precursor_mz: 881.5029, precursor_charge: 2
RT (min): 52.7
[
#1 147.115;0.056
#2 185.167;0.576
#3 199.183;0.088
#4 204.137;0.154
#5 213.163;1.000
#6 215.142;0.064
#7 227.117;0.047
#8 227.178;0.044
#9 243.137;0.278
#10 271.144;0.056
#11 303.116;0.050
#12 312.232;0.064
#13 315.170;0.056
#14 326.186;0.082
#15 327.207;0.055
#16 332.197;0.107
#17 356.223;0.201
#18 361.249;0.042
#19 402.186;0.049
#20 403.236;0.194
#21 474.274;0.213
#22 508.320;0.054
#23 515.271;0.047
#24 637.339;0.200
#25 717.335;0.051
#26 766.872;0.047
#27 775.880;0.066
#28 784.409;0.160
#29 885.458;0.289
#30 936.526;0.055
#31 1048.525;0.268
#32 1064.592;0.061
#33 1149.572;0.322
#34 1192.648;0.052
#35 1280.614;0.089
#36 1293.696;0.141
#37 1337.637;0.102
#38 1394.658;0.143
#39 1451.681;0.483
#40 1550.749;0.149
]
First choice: IEIITQQNSQVFTIK, 99%
Mods: none
Theoretical neutral mass: 1760.9672 Da
Error: +13.6 ppm
Backbone bonds with an ion: 9 of 14
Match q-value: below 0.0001
Order not fixed by the main ion series: I1-E2, N8-V11, T13-I14
Fragment annotation:
[
#1 147.115;0.056 "y1+"
#2 185.167;0.576 "unassigned"
#3 199.183;0.088 "unassigned"
#4 204.137;0.154 "unassigned"
#5 213.163;1.000 "unassigned"
#6 215.142;0.064 "a2+"
#7 227.117;0.047 "unassigned"
#8 227.178;0.044 "unassigned"
#9 243.137;0.278 "b2+"
#10 271.144;0.056 "unassigned"
#11 303.116;0.050 "unassigned"
#12 312.232;0.064 "unassigned"
#13 315.170;0.056 "unassigned"
#14 326.186;0.082 "unassigned"
#15 327.207;0.055 "unassigned"
#16 332.197;0.107 "unassigned"
#17 356.223;0.201 "b3+"
#18 361.249;0.042 "y3+"
#19 402.186;0.049 "unassigned"
#20 403.236;0.194 "y7-NH3++"
#21 474.274;0.213 "unassigned"
#22 508.320;0.054 "y4+"
#23 515.271;0.047 "unassigned"
#24 637.339;0.200 "unassigned"
#25 717.335;0.051 "unassigned"
#26 766.872;0.047 "unassigned"
#27 775.880;0.066 "unassigned"
#28 784.409;0.160 "unassigned"
#29 885.458;0.289 "unassigned"
#30 936.526;0.055 "y8+"
#31 1048.525;0.268 "unassigned"
#32 1064.592;0.061 "y9+"
#33 1149.572;0.322 "unassigned"
#34 1192.648;0.052 "y10+"
#35 1280.614;0.089 "unassigned"
#36 1293.696;0.141 "y11+"
#37 1337.637;0.102 "unassigned"
#38 1394.658;0.143 "unassigned"
#39 1451.681;0.483 "unassigned"
#40 1550.749;0.149 "unassigned"
]
Probable co-eluting peptide: VLVGGGMTYTFYAAQGK/2 at m/z 881.96, with y2+ 204.137, b2+ 213.163, b3+ 312.232, y3+ 332.197, y5+ 474.274, y6+ 637.339, y7+ 784.409, y8+ 885.458, y9+ 1048.525, y10+ 1149.572, y11+ 1280.614, y12+ 1337.637, y13+ 1394.658, y14+ 1451.681, y15+ 1550.749

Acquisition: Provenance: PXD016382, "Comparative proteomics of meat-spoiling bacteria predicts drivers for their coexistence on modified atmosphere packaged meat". Recorded for this sample: material: bacterial cells; medium: meat simulation medium; time: exponential growth phase. The digesting enzyme was trypsin. For these measurements the instrument was Q Exactive HF-X and fragmentation was done by HCD.